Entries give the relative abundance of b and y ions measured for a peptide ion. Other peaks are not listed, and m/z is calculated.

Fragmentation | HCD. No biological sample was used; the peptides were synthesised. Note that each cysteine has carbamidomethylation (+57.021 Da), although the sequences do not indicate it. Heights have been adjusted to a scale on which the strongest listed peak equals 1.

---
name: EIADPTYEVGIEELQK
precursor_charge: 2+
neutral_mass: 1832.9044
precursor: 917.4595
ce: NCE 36
peak_mz: [147.113, 243.134, 275.171, 314.171, 388.255, 429.198, 517.298, 627.298, 646.341, 703.364, 759.425, 790.362, 816.446, 915.515, 919.404, 1018.473, 1044.557, 1207.620, 1308.668, 1405.721, 1520.748]
int: [0.170, 0.660, 0.340, 0.070, 0.420, 0.420, 0.440, 0.020, 0.580, 0.040, 0.170, 0.040, 1.000, 0.530, 0.020, 0.130, 0.330, 0.270, 0.120, 0.260, 0.020]
ann: ["y1", "b2", "y2", "b3", "y3", "b4", "y4", "b6", "y5", "y12(2+)", "y6", "b7", "y7", "y8", "b8", "b9", "y9", "y10", "y11", "y12", "y13"]

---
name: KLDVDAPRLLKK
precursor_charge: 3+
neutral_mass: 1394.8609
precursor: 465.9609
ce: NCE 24
peak_mz: [147.113, 242.186, 275.208, 357.213, 377.769, 413.287, 456.282, 470.801, 504.795, 520.335, 561.338, 571.309, 577.848, 625.385, 634.390, 754.530, 940.594, 1008.584, 1121.668]
int: [0.447, 0.094, 0.035, 0.059, 0.012, 1.000, 0.024, 0.047, 0.012, 0.153, 0.094, 0.223, 0.553, 0.553, 0.953, 0.012, 0.012, 0.035, 0.047]
ann: ["y1", "b2", "y2", "b3", "y6(2+)", "y7(2+)", "b4", "y8(2+)", "b9(2+)", "y9(2+)", "b10(2+)", "b5", "y10(2+)", "b11(2+)", "y11(2+)", "y6", "y8", "b9", "b10"]

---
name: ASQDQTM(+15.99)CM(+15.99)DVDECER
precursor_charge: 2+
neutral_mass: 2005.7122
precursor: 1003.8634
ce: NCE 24
peak_mz: [175.119, 304.162, 402.162, 464.192, 530.221, 593.235, 631.268, 708.262, 739.257, 778.304, 803.286, 807.330, 860.799, 922.357, 924.829, 968.345, 1069.392, 1085.370, 1200.397, 1229.423, 1299.465, 1376.458, 1414.492, 1477.506]
int: [0.188, 0.125, 0.125, 0.500, 0.312, 0.500, 0.250, 1.000, 0.062, 0.188, 0.312, 0.250, 0.250, 0.375, 0.500, 0.125, 0.312, 0.062, 0.062, 0.625, 0.250, 0.250, 0.062, 0.375]
ann: ["y1", "y2", "b4", "y3", "b5", "y4", "b6", "y5", "y11(2+)", "b7", "y12(2+)", "y6", "y13(2+)", "y7", "y14(2+)", "y15(2+)", "y8", "b9", "b10", "y9", "b11", "y10", "b12", "y11"]

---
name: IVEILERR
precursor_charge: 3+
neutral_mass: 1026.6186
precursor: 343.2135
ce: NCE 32
peak_mz: [166.114, 175.119, 213.160, 287.177, 331.220, 342.202, 343.719, 408.240, 457.775, 460.263, 573.347, 686.431, 815.473]
int: [0.200, 1.000, 0.060, 0.070, 0.120, 0.070, 0.460, 0.540, 0.750, 0.080, 0.160, 0.070, 0.050]
ann: ["y2(2+)", "y1", "b2", "y4(2+)", "y2", "b3", "y5(2+)", "y6(2+)", "y7(2+)", "y3", "y4", "y5", "y6"]

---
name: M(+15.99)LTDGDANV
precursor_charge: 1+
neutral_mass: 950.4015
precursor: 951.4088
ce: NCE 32
peak_mz: [232.129, 261.127, 303.166, 362.174, 477.201, 534.223, 590.242, 649.250, 691.289, 720.287, 834.330]
int: [0.130, 1.000, 0.060, 0.380, 0.240, 0.090, 0.040, 0.280, 0.050, 0.130, 0.090]
ann: ["y2", "b2", "y3", "b3", "b4", "b5", "y6", "b6", "y7", "b7", "b8"]

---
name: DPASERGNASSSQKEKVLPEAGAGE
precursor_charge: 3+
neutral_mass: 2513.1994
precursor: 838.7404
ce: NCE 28
peak_mz: [148.060, 205.082, 213.087, 276.119, 284.124, 333.140, 404.178, 449.704, 493.220, 630.273, 743.357, 765.394, 772.850, 836.898, 898.401, 942.974, 970.520, 1008.011, 1056.022, 1072.465, 1091.540, 1099.563, 1120.051, 1155.570, 1287.556]
int: [0.238, 0.619, 0.095, 0.190, 0.048, 0.190, 0.286, 0.095, 0.095, 1.000, 0.190, 0.190, 0.048, 0.143, 0.095, 0.905, 0.048, 0.048, 0.190, 0.095, 0.143, 0.095, 0.095, 0.095, 0.095]
ann: ["y1", "y2", "b2", "y3", "b3", "y4", "y5", "b9(2+)", "b10(2+)", "y7", "y8", "y15(2+)", "b15(2+)", "b16(2+)", "b9", "b18(2+)", "y10", "y20(2+)", "b20(2+)", "b11", "b21(2+)", "y11", "b22(2+)", "b23(2+)", "b13"]

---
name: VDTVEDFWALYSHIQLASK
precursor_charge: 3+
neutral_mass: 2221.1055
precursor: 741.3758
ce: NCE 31
peak_mz: [147.113, 215.103, 234.145, 305.182, 316.150, 418.266, 442.253, 546.325, 580.327, 615.846, 659.409, 708.885, 782.420, 796.468, 839.933, 883.500, 904.454, 953.989, 1046.563, 1159.647, 1230.684, 1416.763]
int: [0.240, 1.000, 0.310, 0.360, 0.700, 0.200, 0.050, 0.260, 0.090, 0.080, 0.220, 0.230, 0.180, 0.270, 0.080, 0.580, 0.280, 0.060, 0.800, 0.560, 0.570, 0.200]
ann: ["y1", "b2", "y2", "y3", "b3", "y4", "y8(2+)", "y5", "y10(2+)", "y11(2+)", "y6", "y12(2+)", "y13(2+)", "y7", "y14(2+)", "y8", "y15(2+)", "y16(2+)", "y9", "y10", "y11", "y12"]

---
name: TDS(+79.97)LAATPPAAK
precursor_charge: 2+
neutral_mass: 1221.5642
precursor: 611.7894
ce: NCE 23
peak_mz: [147.113, 217.082, 218.150, 384.080, 386.240, 483.293, 568.201, 584.340, 655.377, 726.414, 740.286, 839.499, 1006.497]
int: [0.070, 0.130, 0.030, 0.060, 0.060, 1.000, 0.160, 0.590, 0.870, 0.770, 0.100, 0.080, 0.120]
ann: ["y1", "b2", "y2", "b3", "y4", "y5", "b5", "y6", "y7", "y8", "b7", "y9", "y10"]

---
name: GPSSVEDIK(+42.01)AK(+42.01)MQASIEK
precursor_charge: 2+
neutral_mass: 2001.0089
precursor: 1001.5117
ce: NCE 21
peak_mz: [147.113, 276.155, 389.239, 428.214, 476.271, 547.309, 557.257, 672.284, 675.367, 785.368, 806.408, 955.473, 976.513, 1026.510, 1047.550, 1196.616, 1217.656, 1327.656, 1330.740, 1445.767, 1455.715, 1526.752, 1574.809, 1855.911]
int: [0.100, 0.320, 0.220, 0.150, 0.430, 0.360, 0.230, 0.210, 0.350, 0.520, 0.670, 0.580, 0.610, 0.380, 0.920, 0.330, 1.000, 0.250, 0.280, 0.410, 0.190, 0.220, 0.520, 0.060]
ann: ["y1", "y2", "y3", "b5", "y4", "y5", "b6", "b7", "y6", "b8", "y7", "b9", "y8", "b10", "y9", "b11", "y10", "b12", "y11", "y12", "b13", "b14", "y13", "b17"]

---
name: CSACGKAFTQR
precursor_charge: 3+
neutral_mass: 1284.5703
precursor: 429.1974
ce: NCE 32
peak_mz: [175.119, 248.070, 276.150, 303.178, 319.107, 375.716, 404.225, 479.138, 484.243, 519.761, 536.159, 551.294, 563.277, 622.331, 750.426, 807.447, 967.478]
int: [0.240, 0.090, 0.010, 0.120, 0.140, 0.070, 0.640, 0.020, 0.730, 0.410, 0.020, 0.640, 0.390, 1.000, 0.100, 0.410, 0.080]
ann: ["y1", "b2", "y4(2+)", "y2", "b3", "y6(2+)", "y3", "b4", "y8(2+)", "y9(2+)", "b5", "y4", "y10(2+)", "y5", "y6", "y7", "y8"]

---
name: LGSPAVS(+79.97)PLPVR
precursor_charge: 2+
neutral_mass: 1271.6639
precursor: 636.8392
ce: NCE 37
peak_mz: [171.113, 175.119, 258.145, 355.198, 371.240, 424.225, 426.235, 484.324, 508.270, 551.786, 581.377, 748.375, 847.444, 1015.534, 1159.587]
int: [0.280, 0.220, 0.080, 0.040, 0.470, 0.040, 0.030, 0.070, 0.320, 0.030, 1.000, 0.170, 0.070, 0.060, 0.020]
ann: ["b2", "y1", "b3", "b4", "y3", "y7(2+)", "b5", "y4", "y9(2+)", "y10(2+)", "y5", "y6", "y7", "y9", "y11"]

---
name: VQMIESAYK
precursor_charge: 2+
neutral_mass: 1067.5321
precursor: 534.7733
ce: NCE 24
peak_mz: [147.113, 228.134, 310.176, 359.175, 468.245, 472.259, 485.239, 597.288, 710.372, 841.412, 969.471]
int: [0.020, 0.500, 0.020, 0.070, 0.050, 0.010, 0.080, 0.110, 0.200, 1.000, 0.050]
ann: ["y1", "b2", "y2", "b3", "y4", "b4", "y8(2+)", "y5", "y6", "y7", "y8"]

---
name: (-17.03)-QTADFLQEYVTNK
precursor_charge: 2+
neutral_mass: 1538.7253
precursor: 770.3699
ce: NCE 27
peak_mz: [147.113, 261.156, 284.124, 362.203, 399.151, 461.272, 497.764, 546.219, 571.298, 624.335, 659.304, 753.378, 787.362, 881.436, 916.405, 994.520, 1079.468, 1141.589, 1256.616, 1279.584]
int: [0.130, 0.210, 0.040, 0.630, 1.000, 0.270, 0.030, 0.680, 0.040, 0.280, 0.270, 0.440, 0.070, 0.670, 0.280, 0.490, 0.030, 0.140, 0.030, 0.030]
ann: ["y1", "y2", "b3", "y3", "b4", "y4", "y8(2+)", "b5", "y9(2+)", "y5", "b6", "y6", "b7", "y7", "b8", "y8", "b9", "y9", "y10", "b11"]

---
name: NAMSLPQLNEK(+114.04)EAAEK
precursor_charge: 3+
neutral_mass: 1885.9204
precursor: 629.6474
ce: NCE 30
peak_mz: [147.113, 186.087, 276.155, 317.128, 347.193, 404.160, 418.230, 517.244, 547.272, 573.293, 637.323, 685.849, 742.391, 785.907, 789.410, 851.427, 918.453, 1032.496, 1145.580, 1273.638, 1370.691]
int: [0.030, 0.180, 0.030, 0.080, 0.030, 0.020, 0.040, 0.010, 0.040, 0.010, 0.020, 1.000, 0.120, 0.050, 0.030, 0.070, 0.030, 0.100, 0.070, 0.020, 0.090]
ann: ["y1", "b2", "y2", "b3", "y3", "b4", "y4", "b5", "y5", "y9(2+)", "y10(2+)", "y11(2+)", "y12(2+)", "y13(2+)", "y6", "y14(2+)", "y7", "y8", "y9", "y10", "y11"]